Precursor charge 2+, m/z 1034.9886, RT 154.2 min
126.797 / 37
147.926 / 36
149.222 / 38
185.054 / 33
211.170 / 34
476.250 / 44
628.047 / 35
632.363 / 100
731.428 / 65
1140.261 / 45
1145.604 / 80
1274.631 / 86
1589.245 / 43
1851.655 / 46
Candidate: DSAGYDSVEGDEIVGLTDVK - 0.60
Measured neutral mass: 2067.963 Da
Peak annotations:
126.797 / 37 (?)
147.926 / 36 (?)
149.222 / 38 (?)
185.054 / 33 (b2-H2O)
211.170 / 34 (?)
476.250 / 44 (?)
628.047 / 35 (?)
632.363 / 100 (y6)
731.428 / 65 (y7)
1140.261 / 45 (?)
1145.604 / 80 (y11)
1274.631 / 86 (y12)
1589.245 / 43 (?)
1851.655 / 46 (?)

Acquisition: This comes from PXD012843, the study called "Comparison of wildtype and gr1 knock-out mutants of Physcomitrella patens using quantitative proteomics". Taxonomy: Physcomitrium patens. Sample conditions: material: protonema; treatment: low light; mixed genotypes: wild type background (plastid roGFP2 sensor line) and gr1 knockout. The peptides come from proteins digested with trypsin. Instrument = Q Exactive; fragmentation = HCD.